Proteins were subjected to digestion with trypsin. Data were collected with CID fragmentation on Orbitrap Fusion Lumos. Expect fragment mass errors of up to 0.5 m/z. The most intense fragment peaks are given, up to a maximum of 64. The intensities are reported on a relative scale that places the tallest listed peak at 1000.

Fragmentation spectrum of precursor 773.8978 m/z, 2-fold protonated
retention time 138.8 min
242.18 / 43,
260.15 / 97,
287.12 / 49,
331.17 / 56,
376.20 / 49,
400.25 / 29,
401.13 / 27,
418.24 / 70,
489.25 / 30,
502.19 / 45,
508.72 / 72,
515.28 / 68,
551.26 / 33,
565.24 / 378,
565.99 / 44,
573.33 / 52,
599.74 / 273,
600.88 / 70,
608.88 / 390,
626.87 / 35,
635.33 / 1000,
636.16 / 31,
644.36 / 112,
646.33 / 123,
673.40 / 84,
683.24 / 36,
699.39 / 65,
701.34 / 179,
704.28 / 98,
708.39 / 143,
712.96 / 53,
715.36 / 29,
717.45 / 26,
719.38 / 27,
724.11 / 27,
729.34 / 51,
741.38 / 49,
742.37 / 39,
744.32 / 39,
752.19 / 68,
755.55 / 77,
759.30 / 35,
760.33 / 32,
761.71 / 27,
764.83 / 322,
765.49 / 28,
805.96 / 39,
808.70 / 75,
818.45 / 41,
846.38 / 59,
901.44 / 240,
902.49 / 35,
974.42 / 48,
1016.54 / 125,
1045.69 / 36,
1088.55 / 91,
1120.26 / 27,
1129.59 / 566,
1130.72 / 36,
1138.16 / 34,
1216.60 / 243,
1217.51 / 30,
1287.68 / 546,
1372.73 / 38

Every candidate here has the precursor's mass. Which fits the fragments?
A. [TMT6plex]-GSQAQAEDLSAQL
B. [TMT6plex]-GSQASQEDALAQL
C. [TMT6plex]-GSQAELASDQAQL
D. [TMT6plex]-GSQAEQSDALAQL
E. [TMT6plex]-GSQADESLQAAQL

The answer is A, [TMT6plex]-GSQAQAEDLSAQL.

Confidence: 0.99
Assignments:
mz,ion
242.18,y(2)-H2O
260.15,y(2)
287.12,b(1)
331.17,y(3)
400.25,y(4)-H2O
418.24,y(4)
502.19,b(3)
573.33,b(4)
646.33,y(6)
673.40,a(5)
701.34,b(5)
764.83,p-H2O++
846.38,y(8)
901.44,b(7)
902.49,b(7) 13C
974.42,y(9)
1016.54,b(8)
1129.59,b(9)
1130.72,b(9) 13C
1216.60,b(10)
1217.51,b(10) 13C
1287.68,b(11)